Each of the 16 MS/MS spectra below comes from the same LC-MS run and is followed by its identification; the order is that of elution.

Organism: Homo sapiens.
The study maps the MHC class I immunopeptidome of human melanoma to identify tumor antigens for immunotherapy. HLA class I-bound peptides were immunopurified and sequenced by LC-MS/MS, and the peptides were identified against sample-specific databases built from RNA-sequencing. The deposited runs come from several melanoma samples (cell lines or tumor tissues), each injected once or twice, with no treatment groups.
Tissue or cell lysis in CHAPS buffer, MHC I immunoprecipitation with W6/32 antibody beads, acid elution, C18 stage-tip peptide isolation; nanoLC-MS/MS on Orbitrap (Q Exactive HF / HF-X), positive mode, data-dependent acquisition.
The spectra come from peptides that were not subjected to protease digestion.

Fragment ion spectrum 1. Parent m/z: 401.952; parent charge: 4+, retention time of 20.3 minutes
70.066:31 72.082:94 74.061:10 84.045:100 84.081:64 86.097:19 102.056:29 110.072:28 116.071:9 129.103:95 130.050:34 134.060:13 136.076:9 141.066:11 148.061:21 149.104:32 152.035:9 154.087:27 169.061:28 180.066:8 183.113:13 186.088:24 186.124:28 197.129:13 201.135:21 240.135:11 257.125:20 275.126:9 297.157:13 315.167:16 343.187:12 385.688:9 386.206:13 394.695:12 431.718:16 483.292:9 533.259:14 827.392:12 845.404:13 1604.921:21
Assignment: GQGVHHTAGQVGKEAE, 90%
Fragment ions: V immonium (72.082) | T immonium (74.061) | E-H2O immonium (84.045) | K-NH3 immonium (84.081) | E immonium (102.056) | H immonium (110.072) | y1-H2O (130.050) | y1 (148.061) | b2-NH3 (169.061) | b2 (186.088) | int AGQ (257.125) | int GKE-H2O (297.157) | int GKE (315.167) | b8-H2O++ (385.688) | int GKEA (386.206) | b8++ (394.695) | y5 (533.259) | b9-H2O (827.392) | b9 (845.404)

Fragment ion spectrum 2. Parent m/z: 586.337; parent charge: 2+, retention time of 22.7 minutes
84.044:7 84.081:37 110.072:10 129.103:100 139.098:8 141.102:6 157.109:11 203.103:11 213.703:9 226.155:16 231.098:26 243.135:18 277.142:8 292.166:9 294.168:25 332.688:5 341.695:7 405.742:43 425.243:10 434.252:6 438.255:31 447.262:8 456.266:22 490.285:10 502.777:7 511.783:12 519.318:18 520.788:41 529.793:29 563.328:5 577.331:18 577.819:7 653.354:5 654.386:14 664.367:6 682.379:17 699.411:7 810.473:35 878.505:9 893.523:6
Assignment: RHPKYKTEL, 99%
Fragment ions: E-H2O immonium (84.044) | K-NH3 immonium (84.081) | H immonium (110.072) | int TE-CO (203.103) | int PK (226.155) | int TE (231.098) | y2-H2O (243.135) | b2-NH3 (277.142) | int KY (292.166) | b2 (294.168) | b5-H2O++ (332.688) | b5++ (341.695) | b6++ (405.742) | b7-H2O++ (447.262) | b7++ (456.266) | y4 (490.285) | b8-H2O++ (511.783) | b4 (519.318) | b8++ (520.788) | prec-H2O++ (577.331) | prec-NH3++ (577.819) | y5 (653.354) | a5 (654.386) | b5-H2O (664.367) | b5 (682.379) | b6 (810.473) | y7 (878.505)

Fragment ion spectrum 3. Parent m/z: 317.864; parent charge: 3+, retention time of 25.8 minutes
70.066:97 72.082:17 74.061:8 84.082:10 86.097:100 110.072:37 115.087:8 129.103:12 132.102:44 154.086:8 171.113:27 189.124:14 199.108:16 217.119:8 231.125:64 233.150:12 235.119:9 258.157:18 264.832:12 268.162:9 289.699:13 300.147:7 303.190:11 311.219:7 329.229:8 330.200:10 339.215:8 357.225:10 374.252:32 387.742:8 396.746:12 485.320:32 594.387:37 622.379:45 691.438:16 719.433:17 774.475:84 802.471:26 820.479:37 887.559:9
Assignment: RTVKHPTL, 99%
Fragment ions: P immonium (70.066) | V immonium (72.082) | T immonium (74.061) | K-NH3 immonium (84.082) | L/I immonium (86.097) | H immonium (110.072) | y1 (132.102) | int PT-CO (171.113) | int PT (199.108) | y2 (233.150) | int HP (235.119) | b2 (258.157) | a3 (329.229) | y3 (330.200) | b3-H2O (339.215) | b3 (357.225) | b4 (485.320) | a5 (594.387) | b5 (622.379) | a6 (691.438) | b6 (719.433) | b7-H2O (802.471) | b7 (820.479)

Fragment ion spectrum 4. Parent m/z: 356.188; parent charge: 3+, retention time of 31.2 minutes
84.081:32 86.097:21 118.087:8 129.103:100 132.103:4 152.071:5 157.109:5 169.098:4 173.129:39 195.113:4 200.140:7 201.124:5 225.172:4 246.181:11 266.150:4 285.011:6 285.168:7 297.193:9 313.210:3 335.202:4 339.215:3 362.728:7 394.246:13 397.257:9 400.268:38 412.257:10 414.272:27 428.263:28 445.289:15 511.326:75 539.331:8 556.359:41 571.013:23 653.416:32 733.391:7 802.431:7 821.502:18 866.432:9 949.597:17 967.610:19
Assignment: SLDEKM[Oxidation]KSL, 85%
Fragment ions: K-NH3 immonium (84.081) | L/I immonium (86.097) | y1 (132.103) | a2 (173.129) | b2 (201.124) | y6-H2O (733.391) | y7-CH4SO (802.431) | y7 (866.432)
Likely interfering peptide: RLSAKPPAKV (3+), giving y1 (118.087) | y2 (246.181) | y4 (414.272) | b4 (428.263) | y5 (511.326) | b5 (556.359) | b8 (821.502) | b9 (949.597)

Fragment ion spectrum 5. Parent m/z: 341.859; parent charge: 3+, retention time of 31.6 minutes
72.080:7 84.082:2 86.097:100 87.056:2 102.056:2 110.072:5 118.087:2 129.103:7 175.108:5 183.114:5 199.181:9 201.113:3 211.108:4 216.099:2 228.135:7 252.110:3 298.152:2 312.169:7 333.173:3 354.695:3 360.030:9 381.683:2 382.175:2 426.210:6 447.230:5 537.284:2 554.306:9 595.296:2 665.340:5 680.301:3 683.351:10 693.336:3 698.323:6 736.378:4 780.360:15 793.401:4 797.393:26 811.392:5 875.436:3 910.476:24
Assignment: LLNEKNHGV, 99%
Fragment ions: V immonium (72.080) | K-NH3 immonium (84.082) | L/I immonium (86.097) | N immonium (87.056) | E immonium (102.056) | H immonium (110.072) | y1 (118.087) | y2 (175.108) | a2 (199.181) | int LN (228.135) | int NH (252.110) | y3 (312.169) | y6-H2O++ (333.173) | y4 (426.210) | y8-NH3++ (447.230) | y5-NH3 (537.284) | y5 (554.306) | y6-H2O (665.340) | y6 (683.351) | y7-NH3 (780.360) | y7 (797.393) | y8 (910.476)

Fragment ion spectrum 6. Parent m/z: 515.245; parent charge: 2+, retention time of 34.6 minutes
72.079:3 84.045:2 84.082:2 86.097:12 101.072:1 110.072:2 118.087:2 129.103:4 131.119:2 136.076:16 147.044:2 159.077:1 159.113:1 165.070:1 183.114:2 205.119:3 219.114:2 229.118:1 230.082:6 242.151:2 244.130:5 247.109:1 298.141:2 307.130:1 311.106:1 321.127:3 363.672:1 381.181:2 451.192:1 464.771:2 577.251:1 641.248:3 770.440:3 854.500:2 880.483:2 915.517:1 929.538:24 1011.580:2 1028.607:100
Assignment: M[Oxidation]QNNHIASV, 90%
Fragment ions: V immonium (72.079) | Q-NH3 immonium (84.045) | L/I immonium (86.097) | Q immonium (101.072) | H immonium (110.072) | y1 (118.087) | y2 (205.119) | b5++ (321.127) | b5-CH4SO (577.251) | b5 (641.248)

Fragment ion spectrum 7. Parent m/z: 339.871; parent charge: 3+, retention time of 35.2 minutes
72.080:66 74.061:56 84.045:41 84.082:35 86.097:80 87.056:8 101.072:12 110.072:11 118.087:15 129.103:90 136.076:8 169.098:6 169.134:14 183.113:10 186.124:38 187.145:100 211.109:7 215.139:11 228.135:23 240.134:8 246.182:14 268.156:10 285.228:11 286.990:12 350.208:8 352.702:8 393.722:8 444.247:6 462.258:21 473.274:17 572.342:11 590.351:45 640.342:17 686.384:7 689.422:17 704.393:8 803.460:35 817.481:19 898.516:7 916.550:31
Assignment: TLNVKSEKV, 99%
Fragment ions: V immonium (72.080) | a1 (74.061) | E-H2O immonium (84.045) | K-NH3 immonium (84.082) | L/I immonium (86.097) | N immonium (87.056) | y1 (118.087) | a2 (187.145) | b2 (215.139) | int LN (228.135) | y2 (246.182) | y7-NH3++ (393.722) | y4-H2O (444.247) | y4 (462.258) | int KSEK (473.274) | y5-H2O (572.342) | y5 (590.351) | y6 (689.422) | y7 (803.460) | y8 (916.550)

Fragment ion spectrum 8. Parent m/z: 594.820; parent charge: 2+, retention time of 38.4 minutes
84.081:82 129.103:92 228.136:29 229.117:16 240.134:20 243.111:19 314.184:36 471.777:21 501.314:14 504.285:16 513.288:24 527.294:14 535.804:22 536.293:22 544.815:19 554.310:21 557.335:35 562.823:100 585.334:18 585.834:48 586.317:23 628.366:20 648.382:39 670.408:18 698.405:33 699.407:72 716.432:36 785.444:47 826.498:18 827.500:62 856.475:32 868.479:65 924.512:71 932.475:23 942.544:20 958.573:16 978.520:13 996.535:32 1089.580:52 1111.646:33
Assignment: KQM[Oxidation]HFRVQV, 90%
Fragment ions: K-NH3 immonium (84.081) | y2-H2O (228.136) | y2-NH3 (229.117) | b2-NH3 (240.134) | y4 (501.314) | prec-CH4SO++ (562.823) | prec-NH3++ (586.317) | y5 (648.382) | y6 (785.444) | y7-CH4SO (868.479) | y7 (932.475) | y8-CH4SO (996.535)

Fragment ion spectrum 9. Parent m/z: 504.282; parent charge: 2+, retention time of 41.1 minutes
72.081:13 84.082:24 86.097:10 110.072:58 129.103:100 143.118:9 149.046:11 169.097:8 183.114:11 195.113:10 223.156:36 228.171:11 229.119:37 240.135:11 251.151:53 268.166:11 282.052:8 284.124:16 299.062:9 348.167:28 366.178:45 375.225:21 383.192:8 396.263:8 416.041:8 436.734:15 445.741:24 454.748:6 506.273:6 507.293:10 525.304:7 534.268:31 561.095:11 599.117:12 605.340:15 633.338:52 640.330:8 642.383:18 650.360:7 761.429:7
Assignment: HLDPAVKEV, 99%
Fragment ions: V immonium (72.081) | K-NH3 immonium (84.082) | L/I immonium (86.097) | H immonium (110.072) | int PA (169.097) | a2 (223.156) | int VK (228.171) | y2-H2O (229.119) | b2 (251.151) | int PAV (268.166) | int DPA (284.124) | b3-H2O (348.167) | b3 (366.178) | y3 (375.225) | int DPAV (383.192) | int PAVK (396.263) | b8-H2O++ (436.734) | b8++ (445.741) | a5 (506.273) | int PAVKE (525.304) | b5 (534.268) | a6 (605.340) | b6 (633.338) | y6 (642.383) | b7 (761.429)

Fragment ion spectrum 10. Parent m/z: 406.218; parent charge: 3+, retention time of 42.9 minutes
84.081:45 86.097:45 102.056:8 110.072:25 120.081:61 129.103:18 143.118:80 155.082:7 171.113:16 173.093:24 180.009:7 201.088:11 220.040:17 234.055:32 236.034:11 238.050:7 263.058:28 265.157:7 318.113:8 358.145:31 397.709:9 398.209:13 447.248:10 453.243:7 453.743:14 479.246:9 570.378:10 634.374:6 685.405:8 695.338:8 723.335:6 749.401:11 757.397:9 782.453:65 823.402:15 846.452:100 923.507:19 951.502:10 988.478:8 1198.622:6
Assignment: GLAEPDM[Oxidation]LRKA, 90%
Fragment ions: K-NH3 immonium (84.081) | L/I immonium (86.097) | E immonium (102.056) | a2 (143.118) | b2 (171.113) | y8-H2O++ (479.246) | y5 (634.374) | y6 (749.401) | int PDM[Oxidation]LRK (757.397) | y7-CH4SO (782.453) | y7 (846.452)

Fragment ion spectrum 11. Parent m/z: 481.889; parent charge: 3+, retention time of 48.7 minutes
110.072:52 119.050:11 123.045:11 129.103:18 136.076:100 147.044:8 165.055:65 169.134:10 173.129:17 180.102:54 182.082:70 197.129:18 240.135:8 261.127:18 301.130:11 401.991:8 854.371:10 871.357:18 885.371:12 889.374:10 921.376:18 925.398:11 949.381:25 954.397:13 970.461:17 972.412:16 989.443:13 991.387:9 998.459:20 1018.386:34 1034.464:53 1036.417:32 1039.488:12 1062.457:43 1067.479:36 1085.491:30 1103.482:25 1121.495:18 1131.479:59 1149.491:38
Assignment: LM[Oxidation]EKEDYHSLY, 99%
Fragment ions: H immonium (110.072) | Y immonium (136.076) | y1 (182.082) | b2-CH4SO (197.129) | b2 (261.127) | b7 (925.398) | b8-CH4SO (998.459) | a8 (1034.464) | b8 (1062.457) | b9-CH4SO (1085.491) | a9 (1121.495) | b9-H2O (1131.479) | b9 (1149.491)

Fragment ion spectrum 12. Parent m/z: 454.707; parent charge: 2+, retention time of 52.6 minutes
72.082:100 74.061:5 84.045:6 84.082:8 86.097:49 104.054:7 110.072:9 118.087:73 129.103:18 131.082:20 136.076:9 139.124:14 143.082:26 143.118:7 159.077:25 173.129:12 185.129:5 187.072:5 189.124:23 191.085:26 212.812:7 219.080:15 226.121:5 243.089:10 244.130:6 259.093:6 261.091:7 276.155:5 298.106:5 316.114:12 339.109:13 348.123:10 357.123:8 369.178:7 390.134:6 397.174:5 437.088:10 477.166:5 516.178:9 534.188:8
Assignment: SMEEGVSAV, 99%
Fragment ions: V immonium (72.082) | E-H2O immonium (84.045) | M immonium (104.054) | y1 (118.087) | int SA-CO (131.082) | int SA (159.077) | int EG (187.072) | y2 (189.124) | a2 (191.085) | b2 (219.080) | int GVS-H2O (226.121) | int GVS (244.130) | int EE (259.093) | int ME (261.091) | y3 (276.155) | int EEG-H2O (298.106) | int EEG (316.114) | b3 (348.123) | int MEE (390.134) | b4 (477.166) | b5-H2O (516.178) | b5 (534.188)

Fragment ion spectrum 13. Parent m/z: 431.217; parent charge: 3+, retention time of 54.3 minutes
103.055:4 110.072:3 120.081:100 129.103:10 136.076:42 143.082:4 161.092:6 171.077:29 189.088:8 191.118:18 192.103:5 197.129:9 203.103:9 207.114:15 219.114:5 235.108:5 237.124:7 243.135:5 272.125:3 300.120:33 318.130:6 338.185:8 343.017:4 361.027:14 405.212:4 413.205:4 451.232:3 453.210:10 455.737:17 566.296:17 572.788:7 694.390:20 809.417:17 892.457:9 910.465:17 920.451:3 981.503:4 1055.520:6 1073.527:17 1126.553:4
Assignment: FAYTDKIDRY, 99%
Fragment ions: F immonium (120.081) | Y immonium (136.076) | a2 (191.118) | int AY-CO (207.114) | b2 (219.114) | int AY (235.108) | y2 (338.185) | y6++ (405.212) | y3 (453.210) | y7++ (455.737) | y4 (566.296) | y9++ (572.788) | y5 (694.390) | y6 (809.417) | y7-H2O (892.457) | y7 (910.465) | y8-H2O (1055.520) | y8 (1073.527) | y9-H2O (1126.553)

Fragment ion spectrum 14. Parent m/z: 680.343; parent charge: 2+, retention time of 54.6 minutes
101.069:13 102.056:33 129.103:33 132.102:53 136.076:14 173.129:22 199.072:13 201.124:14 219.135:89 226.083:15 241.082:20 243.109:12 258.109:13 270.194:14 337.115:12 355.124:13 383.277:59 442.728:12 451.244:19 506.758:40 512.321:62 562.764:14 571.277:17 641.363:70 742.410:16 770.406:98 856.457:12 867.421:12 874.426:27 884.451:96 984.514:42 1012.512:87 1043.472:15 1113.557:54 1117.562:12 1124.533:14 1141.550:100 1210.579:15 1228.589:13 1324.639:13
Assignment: RLLEEENQESL, 99%
Fragment ions: E immonium (102.056) | y1 (132.102) | y2-H2O (201.124) | y2 (219.135) | int NQ (243.109) | int QE (258.109) | b2 (270.194) | b3 (383.277) | b7++ (442.728) | b8++ (506.758) | b4 (512.321) | b9-NH3++ (562.764) | b9++ (571.277) | b5 (641.363) | a6 (742.410) | b6 (770.406) | a7 (856.457) | b7-NH3 (867.421) | b7 (884.451) | a8 (984.514) | b8 (1012.512) | a9 (1113.557) | b9-NH3 (1124.533) | b9 (1141.550) | b10-H2O (1210.579) | b10 (1228.589)

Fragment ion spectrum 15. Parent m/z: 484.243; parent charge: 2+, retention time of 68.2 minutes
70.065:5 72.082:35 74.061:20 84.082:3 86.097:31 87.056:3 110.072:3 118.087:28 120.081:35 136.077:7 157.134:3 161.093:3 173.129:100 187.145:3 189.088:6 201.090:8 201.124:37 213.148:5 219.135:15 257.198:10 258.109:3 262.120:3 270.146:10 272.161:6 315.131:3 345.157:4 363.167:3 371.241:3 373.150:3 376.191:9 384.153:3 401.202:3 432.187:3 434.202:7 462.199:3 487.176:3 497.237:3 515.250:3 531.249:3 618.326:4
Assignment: SLAEGGFSTV, 99%
Fragment ions: V immonium (72.082) | T immonium (74.061) | L/I immonium (86.097) | y1 (118.087) | F immonium (120.081) | int ST-CO (161.093) | a2 (173.129) | int ST (189.088) | int AE (201.090) | b2 (201.124) | y2 (219.135) | int AEG (258.109) | int GGF (262.120) | b3 (272.161) | int AEGG (315.131) | b4 (401.202) | b6-H2O (497.237) | b6 (515.250)

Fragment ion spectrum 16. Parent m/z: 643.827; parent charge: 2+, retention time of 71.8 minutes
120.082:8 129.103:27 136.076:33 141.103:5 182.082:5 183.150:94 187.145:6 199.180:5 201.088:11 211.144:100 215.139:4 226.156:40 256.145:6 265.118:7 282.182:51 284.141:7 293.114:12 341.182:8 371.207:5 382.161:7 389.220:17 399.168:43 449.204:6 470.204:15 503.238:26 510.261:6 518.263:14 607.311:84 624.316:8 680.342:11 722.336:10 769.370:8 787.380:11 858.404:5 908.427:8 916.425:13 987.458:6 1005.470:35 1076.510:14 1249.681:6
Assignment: PLAPWDPKYEA, 99%
Fragment ions: Y immonium (136.076) | a2 (183.150) | y2-H2O (201.088) | b2 (211.144) | int PK (226.156) | int PW-CO (256.145) | int YE-CO (265.118) | b3 (282.182) | int PW (284.141) | int YE (293.114) | int DPK (341.182) | y3 (382.161) | int PKY (389.220) | int PWD (399.168) | int APWD (470.204) | y8++ (503.238) | y4 (510.261) | int PKYE (518.263) | y5 (607.311) | int PWDPK (624.316) | b6 (680.342) | y6 (722.336) | int PWDPKY (787.380) | y8-H2O (987.458) | y8 (1005.470) | y9 (1076.510)